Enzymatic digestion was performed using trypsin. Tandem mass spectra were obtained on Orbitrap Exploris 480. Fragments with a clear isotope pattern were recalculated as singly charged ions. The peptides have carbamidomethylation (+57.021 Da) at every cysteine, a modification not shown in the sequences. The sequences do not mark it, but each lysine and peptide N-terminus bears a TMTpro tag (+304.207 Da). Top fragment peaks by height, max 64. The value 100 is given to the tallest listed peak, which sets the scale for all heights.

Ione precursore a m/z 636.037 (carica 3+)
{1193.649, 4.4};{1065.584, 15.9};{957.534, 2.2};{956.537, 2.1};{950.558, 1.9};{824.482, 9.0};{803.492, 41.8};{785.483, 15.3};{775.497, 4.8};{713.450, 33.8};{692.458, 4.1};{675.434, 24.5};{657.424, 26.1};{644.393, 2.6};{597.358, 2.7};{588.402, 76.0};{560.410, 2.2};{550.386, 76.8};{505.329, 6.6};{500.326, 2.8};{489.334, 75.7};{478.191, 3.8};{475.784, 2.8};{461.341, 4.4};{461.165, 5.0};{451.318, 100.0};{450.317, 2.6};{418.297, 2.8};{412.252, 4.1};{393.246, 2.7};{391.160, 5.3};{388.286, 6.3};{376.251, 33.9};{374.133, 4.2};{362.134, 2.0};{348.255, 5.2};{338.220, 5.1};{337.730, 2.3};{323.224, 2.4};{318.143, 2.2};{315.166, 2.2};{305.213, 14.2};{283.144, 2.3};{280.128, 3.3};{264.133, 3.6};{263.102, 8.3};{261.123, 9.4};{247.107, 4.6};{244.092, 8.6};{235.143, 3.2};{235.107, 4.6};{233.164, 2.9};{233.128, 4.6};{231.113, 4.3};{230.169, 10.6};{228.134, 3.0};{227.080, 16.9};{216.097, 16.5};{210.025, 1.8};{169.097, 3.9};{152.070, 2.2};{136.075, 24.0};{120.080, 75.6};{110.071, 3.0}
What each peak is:
- y1, 451.318
- y2, 550.386
- y3, 713.450
- y5, 956.537
- b1, 376.251
- b2, 489.334
- b3, 588.402
- b4, 675.434
- b5, 803.492
- b6, 950.558
- b7, 1065.584
- b8, 1193.649
- y4-NH3, 824.482
- b4-H2O, 657.424
- b5-H2O, 785.483
- a1, 348.255
- a2, 461.341
- a3, 560.410
- a5, 775.497
- internal SQ, 216.097
- internal FD-CO, 235.107
- internal DQ, 244.092
- internal FD, 263.102
- internal VSQ, 315.166
- internal QFD, 391.160
- internal SQFD, 478.191
- imm. F, 120.080
- imm. Y, 136.075
- intact tag, 305.213
- y5 isotope, 957.534
Assignment: AIVSQFDQYVK, 99%
Chemical formula: C76[13C]14H142N16[15N]4O24 | Calculated mass: 1905.0857 Da | Matched intensity: 83% | Backbone bonds with an ion: 10 of 10 | Measured neutral mass: 1905.089 Da | Order not fixed by the main ion series: none